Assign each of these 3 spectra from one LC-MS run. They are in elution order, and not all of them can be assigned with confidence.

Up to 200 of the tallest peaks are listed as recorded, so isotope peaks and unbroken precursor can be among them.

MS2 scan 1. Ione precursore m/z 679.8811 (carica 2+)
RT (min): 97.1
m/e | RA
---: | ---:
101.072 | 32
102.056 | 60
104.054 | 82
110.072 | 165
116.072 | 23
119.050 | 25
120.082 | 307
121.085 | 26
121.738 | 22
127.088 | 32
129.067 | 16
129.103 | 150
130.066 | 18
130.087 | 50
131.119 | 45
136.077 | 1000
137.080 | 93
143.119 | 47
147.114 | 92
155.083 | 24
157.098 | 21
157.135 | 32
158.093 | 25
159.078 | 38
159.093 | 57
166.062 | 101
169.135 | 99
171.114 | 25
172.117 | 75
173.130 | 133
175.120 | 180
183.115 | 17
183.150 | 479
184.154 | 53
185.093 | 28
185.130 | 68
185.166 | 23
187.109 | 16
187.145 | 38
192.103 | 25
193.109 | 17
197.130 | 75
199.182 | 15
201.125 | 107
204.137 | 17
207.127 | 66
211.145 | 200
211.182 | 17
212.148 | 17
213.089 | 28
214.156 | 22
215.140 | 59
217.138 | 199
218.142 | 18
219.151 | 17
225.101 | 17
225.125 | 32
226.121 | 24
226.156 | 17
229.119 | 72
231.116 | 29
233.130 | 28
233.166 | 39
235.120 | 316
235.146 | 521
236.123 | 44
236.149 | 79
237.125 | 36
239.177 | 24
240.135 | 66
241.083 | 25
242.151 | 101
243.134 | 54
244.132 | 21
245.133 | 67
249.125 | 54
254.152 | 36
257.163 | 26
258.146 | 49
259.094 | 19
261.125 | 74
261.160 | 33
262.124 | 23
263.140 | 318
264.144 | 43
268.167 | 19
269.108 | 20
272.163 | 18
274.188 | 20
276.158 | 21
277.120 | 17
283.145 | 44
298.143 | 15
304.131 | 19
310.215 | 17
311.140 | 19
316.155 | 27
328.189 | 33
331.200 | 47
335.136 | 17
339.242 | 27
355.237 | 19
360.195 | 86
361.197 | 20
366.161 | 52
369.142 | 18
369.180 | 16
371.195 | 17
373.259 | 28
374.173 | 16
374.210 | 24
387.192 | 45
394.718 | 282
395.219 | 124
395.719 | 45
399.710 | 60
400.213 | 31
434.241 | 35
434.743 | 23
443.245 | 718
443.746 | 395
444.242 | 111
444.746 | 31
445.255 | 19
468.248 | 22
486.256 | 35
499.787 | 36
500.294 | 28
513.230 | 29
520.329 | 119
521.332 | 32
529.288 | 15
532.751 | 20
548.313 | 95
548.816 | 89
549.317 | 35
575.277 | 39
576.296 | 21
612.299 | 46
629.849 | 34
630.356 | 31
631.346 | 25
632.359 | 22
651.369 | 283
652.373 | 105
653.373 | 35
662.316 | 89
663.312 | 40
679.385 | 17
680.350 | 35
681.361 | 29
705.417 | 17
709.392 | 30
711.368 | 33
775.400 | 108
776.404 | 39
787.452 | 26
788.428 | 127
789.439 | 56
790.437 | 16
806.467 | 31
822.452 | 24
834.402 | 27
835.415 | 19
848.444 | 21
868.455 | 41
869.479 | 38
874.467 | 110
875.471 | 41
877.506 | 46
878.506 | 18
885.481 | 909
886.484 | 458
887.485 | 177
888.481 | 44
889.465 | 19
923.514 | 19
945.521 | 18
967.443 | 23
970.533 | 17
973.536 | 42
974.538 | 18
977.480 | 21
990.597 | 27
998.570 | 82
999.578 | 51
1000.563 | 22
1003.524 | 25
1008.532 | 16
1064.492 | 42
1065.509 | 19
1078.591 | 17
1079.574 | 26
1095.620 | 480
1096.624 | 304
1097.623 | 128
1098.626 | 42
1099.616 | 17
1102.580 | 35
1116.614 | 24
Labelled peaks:
imm(M): 104.054
imm(H): 110.072
imm(F): 120.082
imm(F) 13C: 121.085
imm(Y): 136.077
imm(Y) 13C: 137.080
y1-NH3: 158.093
y1: 175.120
PL-CO internal: 183.150
PL-CO internal 13C: 184.154
PH-CO internal: 207.127
PL internal: 211.145
PL internal 13C: 212.148
YP-CO internal: 233.130
PH internal: 235.120
a2: 235.146
PH internal 13C: 236.123
a2 13C: 236.149
b2-H2O: 245.133
y2-NH3: 257.163
YP internal: 261.125
b2: 263.140
b2 13C: 264.144
HM internal: 269.108
y2: 274.188
b3: 360.195
b3 13C: 361.197
PHM internal: 366.161
y3: 373.259
YPL internal: 374.210
y6++: 394.718
y6++ 13C: 395.219
y6++ 13C2: 395.719
y7++: 443.245
y7++ 13C: 443.746
y8++: 499.787
PHMF internal: 513.230
y4: 520.329
y4 13C: 521.332
y9++: 548.313
y9++ 13C: 548.816
y9++ 13C2: 549.317
PLPHM internal: 576.296
PHMFV internal: 612.299
y10++: 629.849
y10++ 13C: 630.356
y5: 651.369
y5 13C: 652.373
y5 13C2: 653.373
prec++: 679.385
PHMFVV internal: 711.368
y6: 788.428
y7-NH3: 868.455
y7: 885.481
y7 13C: 886.484
y7 13C2: 887.485
y7 13C3: 888.481
y8: 998.570
y8 13C: 999.578
y9-NH3: 1078.591
y9: 1095.620
y9 13C: 1096.624
y9 13C2: 1097.623
y9 13C3: 1098.626
Top candidate: VYPLPHMFVVR as its M+1 isotope
How sure: confident
Molecular formula: C66H100N16O13S
Explained intensity: 66%
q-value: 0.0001

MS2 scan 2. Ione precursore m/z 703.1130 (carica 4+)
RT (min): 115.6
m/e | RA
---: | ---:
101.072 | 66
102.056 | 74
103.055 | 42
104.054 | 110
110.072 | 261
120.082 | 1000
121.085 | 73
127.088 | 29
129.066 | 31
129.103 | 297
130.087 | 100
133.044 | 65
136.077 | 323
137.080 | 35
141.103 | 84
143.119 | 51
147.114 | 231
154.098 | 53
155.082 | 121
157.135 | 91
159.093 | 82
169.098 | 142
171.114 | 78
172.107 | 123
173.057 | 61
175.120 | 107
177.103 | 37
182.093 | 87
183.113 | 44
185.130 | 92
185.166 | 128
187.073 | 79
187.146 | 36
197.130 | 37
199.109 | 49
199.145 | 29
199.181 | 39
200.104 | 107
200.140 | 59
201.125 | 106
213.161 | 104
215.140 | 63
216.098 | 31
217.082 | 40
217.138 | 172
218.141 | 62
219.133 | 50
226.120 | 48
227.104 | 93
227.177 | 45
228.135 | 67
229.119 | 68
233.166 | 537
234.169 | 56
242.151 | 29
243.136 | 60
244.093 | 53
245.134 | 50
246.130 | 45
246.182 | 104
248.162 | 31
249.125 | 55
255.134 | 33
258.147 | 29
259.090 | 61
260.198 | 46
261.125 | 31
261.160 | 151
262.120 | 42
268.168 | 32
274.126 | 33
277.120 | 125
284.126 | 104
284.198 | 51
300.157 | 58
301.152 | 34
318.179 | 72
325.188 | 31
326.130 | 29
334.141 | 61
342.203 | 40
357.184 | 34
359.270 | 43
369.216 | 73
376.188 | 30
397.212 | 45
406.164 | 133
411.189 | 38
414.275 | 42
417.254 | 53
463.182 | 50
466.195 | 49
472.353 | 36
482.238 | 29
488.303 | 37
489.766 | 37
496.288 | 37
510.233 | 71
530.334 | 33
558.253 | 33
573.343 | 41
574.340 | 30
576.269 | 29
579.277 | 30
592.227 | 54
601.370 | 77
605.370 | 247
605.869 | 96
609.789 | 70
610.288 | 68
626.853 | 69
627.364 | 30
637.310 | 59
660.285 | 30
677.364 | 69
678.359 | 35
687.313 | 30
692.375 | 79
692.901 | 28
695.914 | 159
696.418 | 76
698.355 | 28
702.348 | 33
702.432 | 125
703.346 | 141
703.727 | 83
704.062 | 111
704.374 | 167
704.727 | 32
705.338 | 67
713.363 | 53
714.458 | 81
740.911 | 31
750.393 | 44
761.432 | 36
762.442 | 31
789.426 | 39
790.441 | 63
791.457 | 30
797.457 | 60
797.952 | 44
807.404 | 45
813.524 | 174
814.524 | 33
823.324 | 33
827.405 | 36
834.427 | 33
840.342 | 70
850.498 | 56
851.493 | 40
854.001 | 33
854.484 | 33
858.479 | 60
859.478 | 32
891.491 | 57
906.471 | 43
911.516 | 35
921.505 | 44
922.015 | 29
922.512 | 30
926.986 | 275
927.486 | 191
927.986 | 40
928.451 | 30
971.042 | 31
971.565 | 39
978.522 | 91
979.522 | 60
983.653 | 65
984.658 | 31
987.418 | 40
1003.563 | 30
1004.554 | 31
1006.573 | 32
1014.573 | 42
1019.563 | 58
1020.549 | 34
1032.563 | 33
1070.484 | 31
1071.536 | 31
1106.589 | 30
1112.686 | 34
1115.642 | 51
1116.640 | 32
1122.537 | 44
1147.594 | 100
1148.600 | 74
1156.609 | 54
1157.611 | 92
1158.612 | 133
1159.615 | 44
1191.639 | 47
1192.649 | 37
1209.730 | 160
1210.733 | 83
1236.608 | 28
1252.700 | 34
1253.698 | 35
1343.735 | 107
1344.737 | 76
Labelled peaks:
imm(Q): 101.072
imm(E): 102.056
imm(M): 104.054
imm(H): 110.072
imm(F): 120.082
imm(F) 13C: 121.085
y1-H2O: 129.103
y1-NH3: 130.087
y1: 147.114
AGI internal: 242.151
y2: 246.182
GIL internal: 284.198
b3: 326.130
LEV internal: 342.203
y3: 359.270
y4: 472.353
y12++: 626.853
prec-NH3++++: 698.355
y15++: 797.457
y15++ 13C: 797.952
b8-NH3: 823.324
b8: 840.342
y16++: 854.001
b9: 987.418
y19-NH3++: 1004.554
y10: 1014.573
y11: 1115.642
y11 13C: 1116.640
y12: 1252.700
y12 13C: 1253.698
Top candidate: MGHQNNTGFNLEVLHTDGEAGILIVK as its M+2 isotope
How sure: likely
Not ruled out: MGHQNNTGFN(deam)LEVLHTDGEAGILIVK as its M+1 isotope, unlikely

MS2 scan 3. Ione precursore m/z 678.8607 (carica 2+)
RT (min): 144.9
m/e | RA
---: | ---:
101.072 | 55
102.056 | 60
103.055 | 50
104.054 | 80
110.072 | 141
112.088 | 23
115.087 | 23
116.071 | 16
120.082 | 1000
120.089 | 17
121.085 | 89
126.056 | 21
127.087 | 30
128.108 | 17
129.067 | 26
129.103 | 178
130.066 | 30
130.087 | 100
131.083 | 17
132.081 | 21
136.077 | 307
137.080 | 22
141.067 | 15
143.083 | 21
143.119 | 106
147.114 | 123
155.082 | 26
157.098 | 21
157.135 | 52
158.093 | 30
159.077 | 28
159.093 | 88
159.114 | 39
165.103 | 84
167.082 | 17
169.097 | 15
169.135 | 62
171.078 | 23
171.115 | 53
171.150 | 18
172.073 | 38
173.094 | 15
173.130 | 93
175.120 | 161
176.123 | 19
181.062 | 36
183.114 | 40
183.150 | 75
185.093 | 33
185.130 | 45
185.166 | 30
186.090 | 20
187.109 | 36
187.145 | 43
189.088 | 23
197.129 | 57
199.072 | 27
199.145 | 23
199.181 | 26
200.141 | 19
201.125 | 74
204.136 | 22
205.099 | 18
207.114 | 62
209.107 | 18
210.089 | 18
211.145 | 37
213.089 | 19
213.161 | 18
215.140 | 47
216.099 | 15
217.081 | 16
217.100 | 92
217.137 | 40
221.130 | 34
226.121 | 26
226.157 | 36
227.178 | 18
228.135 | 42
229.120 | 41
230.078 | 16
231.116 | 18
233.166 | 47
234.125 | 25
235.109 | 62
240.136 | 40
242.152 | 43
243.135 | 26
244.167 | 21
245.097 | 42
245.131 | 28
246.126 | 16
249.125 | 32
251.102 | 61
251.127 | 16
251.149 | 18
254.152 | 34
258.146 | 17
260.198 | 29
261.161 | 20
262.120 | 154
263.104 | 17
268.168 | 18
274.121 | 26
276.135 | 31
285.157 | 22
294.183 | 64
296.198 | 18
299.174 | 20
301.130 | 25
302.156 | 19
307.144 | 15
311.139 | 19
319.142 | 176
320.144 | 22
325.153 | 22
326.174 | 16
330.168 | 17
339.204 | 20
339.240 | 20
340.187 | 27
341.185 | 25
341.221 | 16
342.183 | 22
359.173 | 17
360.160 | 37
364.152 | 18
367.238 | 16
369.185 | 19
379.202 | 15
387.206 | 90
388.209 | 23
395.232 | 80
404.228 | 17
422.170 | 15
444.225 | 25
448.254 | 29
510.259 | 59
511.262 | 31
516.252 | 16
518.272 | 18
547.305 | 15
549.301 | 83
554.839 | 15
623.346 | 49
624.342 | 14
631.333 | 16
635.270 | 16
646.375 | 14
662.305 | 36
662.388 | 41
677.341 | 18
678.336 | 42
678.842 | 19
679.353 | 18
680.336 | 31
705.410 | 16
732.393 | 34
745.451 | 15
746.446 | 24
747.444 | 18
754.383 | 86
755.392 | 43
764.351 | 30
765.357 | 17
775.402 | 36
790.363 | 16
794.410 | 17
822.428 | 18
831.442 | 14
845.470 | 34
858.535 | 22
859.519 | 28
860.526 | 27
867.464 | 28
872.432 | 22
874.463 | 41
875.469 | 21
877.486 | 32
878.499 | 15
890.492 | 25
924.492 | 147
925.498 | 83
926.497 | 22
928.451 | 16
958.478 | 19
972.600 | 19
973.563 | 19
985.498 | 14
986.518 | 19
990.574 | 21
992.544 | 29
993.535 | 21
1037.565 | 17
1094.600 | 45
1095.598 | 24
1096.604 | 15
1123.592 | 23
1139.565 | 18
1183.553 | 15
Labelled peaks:
imm(M): 104.054
imm(F): 120.082
imm(F) 13C: 121.085
y1-H2O: 129.103
y1-NH3: 130.087
y1: 147.114
GLG internal: 228.135
a2: 234.125
b2-NH3: 245.097
b2: 262.120
NGL internal: 285.157
y2: 294.183
b3-H2O: 301.130
GIM internal: 302.156
b3: 319.142
b3 13C: 320.144
LDT internal: 330.168
GLGI internal: 341.221
MLD internal: 360.160
DTF internal: 364.152
y6-NH3++: 369.185
y3: 395.232
y4: 510.259
y4 13C: 511.262
y5: 623.346
y6: 754.383
y6 13C: 755.392
y7: 867.464
y8: 924.492
y8 13C: 925.498
y8 13C2: 926.497
y10: 1094.600
y10 13C: 1095.598
y10 13C2: 1096.604
Top candidate: FNGLGIMLDTFK as its M+1 isotope
How sure: confident
Molecular formula: C63H98N14O17S
Explained intensity: 36%
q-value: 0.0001

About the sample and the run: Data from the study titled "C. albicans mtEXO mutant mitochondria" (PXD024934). Sample from Candida albicans. Sample conditions: material: isolated mitochondria; extract: FASP trypsin digest. For digestion, trypsin was used. Instrument: LTQ Orbitrap Elite (fragmentation by HCD).